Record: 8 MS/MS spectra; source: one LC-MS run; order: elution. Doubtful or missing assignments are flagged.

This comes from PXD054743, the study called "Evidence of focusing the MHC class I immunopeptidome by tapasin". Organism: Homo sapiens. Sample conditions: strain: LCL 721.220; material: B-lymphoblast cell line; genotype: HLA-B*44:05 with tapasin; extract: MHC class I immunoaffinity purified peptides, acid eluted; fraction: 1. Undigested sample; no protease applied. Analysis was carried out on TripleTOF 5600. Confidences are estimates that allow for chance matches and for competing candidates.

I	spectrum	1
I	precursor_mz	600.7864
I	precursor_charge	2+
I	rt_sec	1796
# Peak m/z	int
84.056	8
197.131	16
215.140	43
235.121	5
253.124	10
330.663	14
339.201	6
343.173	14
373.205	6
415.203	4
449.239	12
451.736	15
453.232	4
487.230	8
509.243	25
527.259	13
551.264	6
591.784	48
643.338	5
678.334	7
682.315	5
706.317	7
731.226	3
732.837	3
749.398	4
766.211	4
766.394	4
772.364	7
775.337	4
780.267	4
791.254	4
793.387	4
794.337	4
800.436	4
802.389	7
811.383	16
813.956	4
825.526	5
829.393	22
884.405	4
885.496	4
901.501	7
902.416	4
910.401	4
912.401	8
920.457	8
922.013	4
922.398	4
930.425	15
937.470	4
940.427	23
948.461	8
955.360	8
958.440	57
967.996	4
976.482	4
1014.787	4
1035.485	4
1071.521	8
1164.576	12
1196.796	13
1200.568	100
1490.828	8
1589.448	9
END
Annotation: a2 at 215.140, int PH at 235.121, int GER at 343.173, y7++ at 415.203, y4 at 487.230, b9-H2O++ at 509.243, y9-H2O++ at 527.259, precursor-H2O++ at 591.784, y5 at 643.338, y6 at 772.364, b7-H2O at 793.387, b7 at 811.383, y7 at 829.393, a8 at 920.457, b8-H2O at 930.425, y8-H2O at 940.427, b8 at 948.461, y8 at 958.440, b9 at 1035.485, y9 at 1071.521, precursor at 1200.568
Peptide candidates: {"ELEGERPHSF": 0.99}

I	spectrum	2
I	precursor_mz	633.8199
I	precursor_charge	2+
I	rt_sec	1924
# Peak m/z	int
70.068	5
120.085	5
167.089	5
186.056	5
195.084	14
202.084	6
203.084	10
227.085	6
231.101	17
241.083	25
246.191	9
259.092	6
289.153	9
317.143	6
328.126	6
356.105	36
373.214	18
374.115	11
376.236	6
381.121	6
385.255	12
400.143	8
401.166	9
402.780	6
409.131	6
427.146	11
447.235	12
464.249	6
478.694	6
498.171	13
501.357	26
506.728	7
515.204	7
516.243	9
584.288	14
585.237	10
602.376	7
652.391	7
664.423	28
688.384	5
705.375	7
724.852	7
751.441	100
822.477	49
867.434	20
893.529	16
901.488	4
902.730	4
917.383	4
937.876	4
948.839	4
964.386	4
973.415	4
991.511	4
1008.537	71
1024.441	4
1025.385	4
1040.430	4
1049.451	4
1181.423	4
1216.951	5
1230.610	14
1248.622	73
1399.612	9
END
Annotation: a2 at 231.101, b2-H2O at 241.083, b2 at 259.092, b3-H2O at 356.105, b3 at 374.115, y3-NH3 at 385.255, b4-H2O at 427.146, y4 at 501.357, y5 at 664.423, y6 at 751.441, y7 at 822.477, y8 at 893.529, y9-NH3 at 991.511, y9 at 1008.537
Peptide candidates: {"EEDAASYVRKV": 0.99}

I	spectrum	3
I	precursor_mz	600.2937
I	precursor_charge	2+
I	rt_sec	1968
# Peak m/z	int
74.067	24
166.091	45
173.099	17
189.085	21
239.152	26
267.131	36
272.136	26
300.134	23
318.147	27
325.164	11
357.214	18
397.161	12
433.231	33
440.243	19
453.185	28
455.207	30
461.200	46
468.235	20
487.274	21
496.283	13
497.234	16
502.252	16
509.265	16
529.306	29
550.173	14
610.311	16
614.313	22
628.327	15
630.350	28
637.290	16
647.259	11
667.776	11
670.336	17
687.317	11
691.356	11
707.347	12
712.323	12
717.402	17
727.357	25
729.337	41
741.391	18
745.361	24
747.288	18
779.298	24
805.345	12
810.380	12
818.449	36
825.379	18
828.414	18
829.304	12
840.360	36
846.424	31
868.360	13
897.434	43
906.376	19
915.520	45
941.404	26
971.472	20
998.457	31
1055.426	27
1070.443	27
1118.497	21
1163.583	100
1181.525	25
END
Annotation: a2 at 189.085, y2 at 267.131, b4-H2O at 440.243, y4 at 455.207, b5 at 529.306, b6 at 630.350, b7-H2O at 727.357, b7 at 745.361, b8-H2O at 828.414, b8 at 846.424
Peptide candidates: {"SEKLATDTSTF": 0.95}

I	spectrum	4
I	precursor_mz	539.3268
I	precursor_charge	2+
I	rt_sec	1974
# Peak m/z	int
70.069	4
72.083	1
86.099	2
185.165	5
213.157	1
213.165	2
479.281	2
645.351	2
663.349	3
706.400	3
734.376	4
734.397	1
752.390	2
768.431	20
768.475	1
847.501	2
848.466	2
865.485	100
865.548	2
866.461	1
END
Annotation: immonium V at 72.083, immonium L/I at 86.099, a2 at 185.165, b2 at 213.157, y7 at 768.431, y8-NH3 at 848.466, y8 at 865.485
Peptide candidates: {"VLPPRQPSAL": 0.60}

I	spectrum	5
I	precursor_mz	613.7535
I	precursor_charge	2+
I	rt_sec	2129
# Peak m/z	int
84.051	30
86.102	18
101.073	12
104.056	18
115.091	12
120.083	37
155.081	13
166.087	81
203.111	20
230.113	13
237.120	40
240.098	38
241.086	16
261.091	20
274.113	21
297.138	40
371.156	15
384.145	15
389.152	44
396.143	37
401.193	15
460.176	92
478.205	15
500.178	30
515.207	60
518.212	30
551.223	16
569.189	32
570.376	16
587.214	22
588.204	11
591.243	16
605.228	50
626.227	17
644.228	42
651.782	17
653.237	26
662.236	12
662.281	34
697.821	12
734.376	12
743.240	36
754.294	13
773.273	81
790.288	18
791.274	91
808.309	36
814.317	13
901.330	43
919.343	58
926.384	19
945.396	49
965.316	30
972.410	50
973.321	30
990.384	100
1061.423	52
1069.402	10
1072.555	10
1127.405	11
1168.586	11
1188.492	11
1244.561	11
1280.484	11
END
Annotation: immonium F at 120.083, y1 at 166.087, a2 at 230.113, y2 at 237.120, b2-H2O at 240.098, b2-NH3 at 241.086, int EM at 261.091, b3 at 389.152, b4-H2O at 500.178, b5-H2O at 587.214, b5-NH3 at 588.204, b5 at 605.228, b6-H2O at 644.228, b6 at 662.236, b7-H2O at 773.273, b7 at 791.274, b8-H2O at 901.330, b8 at 919.343, b9 at 990.384, b10 at 1061.423
Peptide candidates: {"QEMESGEQAAF": 0.99}

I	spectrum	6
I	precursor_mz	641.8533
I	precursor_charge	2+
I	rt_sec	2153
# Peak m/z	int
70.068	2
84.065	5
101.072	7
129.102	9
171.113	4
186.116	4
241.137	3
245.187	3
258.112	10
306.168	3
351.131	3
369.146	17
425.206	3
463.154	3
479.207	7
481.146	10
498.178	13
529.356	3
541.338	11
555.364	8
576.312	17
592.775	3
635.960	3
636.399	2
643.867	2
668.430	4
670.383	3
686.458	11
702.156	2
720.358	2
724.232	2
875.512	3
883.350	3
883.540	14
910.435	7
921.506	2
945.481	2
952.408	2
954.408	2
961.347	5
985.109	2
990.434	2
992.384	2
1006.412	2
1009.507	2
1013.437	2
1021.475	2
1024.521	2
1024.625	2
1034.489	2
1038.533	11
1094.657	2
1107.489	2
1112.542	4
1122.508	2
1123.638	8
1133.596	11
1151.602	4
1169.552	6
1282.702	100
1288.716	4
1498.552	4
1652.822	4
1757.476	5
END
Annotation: immonium Q at 101.072, y2 at 245.187, b3-H2O at 351.131, b3 at 369.146, b4 at 498.178, y5-NH3 at 541.338, b10++ at 576.312, y6 at 686.458, b8 at 910.435, y9-H2O at 1024.625, b9 at 1038.533, b10-H2O at 1133.596, b10 at 1151.602, precursor at 1282.702
Peptide candidates: {"[Gln->pyro-Glu]-QEQEVKQGKLL": 0.99}

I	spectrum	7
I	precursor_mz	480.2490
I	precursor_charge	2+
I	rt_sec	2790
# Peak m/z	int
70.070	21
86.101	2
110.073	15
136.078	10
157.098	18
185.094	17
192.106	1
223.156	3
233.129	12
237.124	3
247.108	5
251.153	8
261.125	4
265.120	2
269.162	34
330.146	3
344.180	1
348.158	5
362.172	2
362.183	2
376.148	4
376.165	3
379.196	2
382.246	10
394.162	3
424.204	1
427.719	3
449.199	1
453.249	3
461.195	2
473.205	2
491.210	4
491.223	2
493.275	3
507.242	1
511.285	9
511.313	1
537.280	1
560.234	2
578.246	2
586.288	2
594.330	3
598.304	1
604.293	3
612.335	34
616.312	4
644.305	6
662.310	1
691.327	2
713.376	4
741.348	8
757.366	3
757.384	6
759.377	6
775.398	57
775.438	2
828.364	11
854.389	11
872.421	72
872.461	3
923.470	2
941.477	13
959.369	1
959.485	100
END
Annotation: immonium H at 110.073, immonium Y at 136.078, a2 at 157.098, b2 at 185.094, int PY-CO at 233.129, int YT-CO at 237.124, int YT-H2O at 247.108, int PY at 261.125, int YT at 265.120, y2 at 269.162, b3-H2O at 330.146, int TEI at 344.180, b3 at 348.158, int PYT at 362.172, int YTE-H2O at 376.148, y6-H2O++ at 379.196, y3 at 382.246, int YTE at 394.162, y7-H2O++ at 427.719, b4 at 449.199, int PYTE at 491.210, y4-H2O at 493.275, int YTEI at 507.242, y4 at 511.285, b5-H2O at 560.234, b5 at 578.246, y5-H2O at 594.330, y5 at 612.335, b6 at 691.327, y6-H2O at 757.384, y6 at 775.398, y7 at 872.461, precursor at 959.485
Peptide candidates: {"SPYTEIHL": 0.99}

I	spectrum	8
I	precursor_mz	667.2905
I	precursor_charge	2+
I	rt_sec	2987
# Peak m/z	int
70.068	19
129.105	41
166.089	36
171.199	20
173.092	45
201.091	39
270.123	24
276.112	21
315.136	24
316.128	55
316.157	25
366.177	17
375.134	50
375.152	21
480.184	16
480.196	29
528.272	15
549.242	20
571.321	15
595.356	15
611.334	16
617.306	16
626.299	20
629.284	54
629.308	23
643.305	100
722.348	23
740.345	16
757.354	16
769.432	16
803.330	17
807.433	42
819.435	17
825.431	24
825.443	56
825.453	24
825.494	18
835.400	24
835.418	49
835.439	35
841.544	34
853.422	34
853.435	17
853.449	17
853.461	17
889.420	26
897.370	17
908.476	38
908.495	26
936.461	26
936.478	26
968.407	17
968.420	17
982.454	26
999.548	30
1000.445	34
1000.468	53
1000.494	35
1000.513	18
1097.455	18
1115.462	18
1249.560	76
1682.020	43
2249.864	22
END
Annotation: immonium P at 70.068, y1 at 166.089, a2 at 173.092, b2 at 201.091, b8-H2O at 803.330, y8 at 889.420, b9 at 968.407, b10 at 1097.455, y10-H2O at 1115.462
Peptide candidates: {"AEEDPAHAFEAF": 0.90}